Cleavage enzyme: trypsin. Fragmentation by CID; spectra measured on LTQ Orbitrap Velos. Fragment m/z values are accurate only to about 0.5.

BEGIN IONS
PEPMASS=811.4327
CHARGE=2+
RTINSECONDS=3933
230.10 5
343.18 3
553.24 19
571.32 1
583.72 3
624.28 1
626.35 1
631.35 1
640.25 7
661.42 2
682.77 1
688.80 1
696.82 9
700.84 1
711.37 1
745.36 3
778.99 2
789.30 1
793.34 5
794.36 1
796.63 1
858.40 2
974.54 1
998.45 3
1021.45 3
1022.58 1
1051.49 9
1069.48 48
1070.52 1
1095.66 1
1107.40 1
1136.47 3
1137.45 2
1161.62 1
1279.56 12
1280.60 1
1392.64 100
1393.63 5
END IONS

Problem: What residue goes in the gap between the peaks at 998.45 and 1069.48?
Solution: A gap of 71.03 fits alanine (A), residue mass 71.04.

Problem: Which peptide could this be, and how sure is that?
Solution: FVDVIHTDAAPIIPN
Match confidence: 0.99
Alternatives: none

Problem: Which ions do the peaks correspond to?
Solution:
230.10 → y2
343.18 → y3
553.24 → y5
583.72 → b11++
640.25 → b12++
696.82 → b13++
711.37 → b6
745.36 → b14++
793.34 → y8-NH3
998.45 → b9
1051.49 → b10-H2O
1069.48 → b10
1070.52 → b10 13C
1279.56 → b12
1280.60 → b12 13C
1392.64 → b13
1393.63 → b13 13C

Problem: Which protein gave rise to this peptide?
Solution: Pancreatic triacylglycerol lipase (PNLIP, P00591), residues 199 to 213; number of other genes with the same peptide: 4.

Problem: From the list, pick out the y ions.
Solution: y2, y3 and y5.

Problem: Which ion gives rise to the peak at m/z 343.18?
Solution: The m/z 343.18 peak is y3, meaning the last 3 residues (IPN), charge 1+.

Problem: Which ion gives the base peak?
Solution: The signal at m/z 1392.64 corresponds to b13, namely the first 13 residues (FVDVIHTDAAPII), charge 1+.